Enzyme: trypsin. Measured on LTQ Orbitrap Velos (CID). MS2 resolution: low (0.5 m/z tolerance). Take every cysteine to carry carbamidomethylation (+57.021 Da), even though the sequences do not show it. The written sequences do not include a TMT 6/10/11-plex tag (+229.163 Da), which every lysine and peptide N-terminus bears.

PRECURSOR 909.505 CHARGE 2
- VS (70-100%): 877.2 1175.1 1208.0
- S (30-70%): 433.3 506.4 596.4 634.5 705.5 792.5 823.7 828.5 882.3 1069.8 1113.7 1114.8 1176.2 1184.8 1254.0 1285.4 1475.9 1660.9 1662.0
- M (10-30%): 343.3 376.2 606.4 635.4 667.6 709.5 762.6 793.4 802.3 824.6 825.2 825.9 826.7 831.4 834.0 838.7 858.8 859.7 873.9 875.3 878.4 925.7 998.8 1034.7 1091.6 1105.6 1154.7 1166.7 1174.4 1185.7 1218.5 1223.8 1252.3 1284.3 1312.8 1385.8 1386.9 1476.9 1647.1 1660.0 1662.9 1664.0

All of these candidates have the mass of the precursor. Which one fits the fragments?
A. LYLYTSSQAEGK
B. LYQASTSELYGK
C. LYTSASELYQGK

B: LYQASTSELYGK. b and y ions matched: 8 for A, 16 for B and 8 for C.

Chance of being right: 0.99
Marked peaks: 376.2 y1 +K | 433.3 y2 +G | 596.4 y3 +Y | 709.5 y4 +L | 838.7 y5 +E | 925.7 y6 +S | 1113.7 y8 +ST | 1184.8 y9 +A | 1312.8 y10 +Q | 1475.9 y11 +Y | 343.3 b1 +L | 506.4 b2 +Y | 634.5 b3 +Q | 705.5 b4 +A | 792.5 b5 +S | 1385.8 b10 | 1166.7 y9-H2O | 1091.6 b8-H2O | 606.4 a3 | 635.4 b3 iso1 | 793.4 b5 iso1 | 1114.8 y8 iso1 | 1185.7 y9 iso1 | 1386.9 b10 iso1 | 1476.9 y11 iso1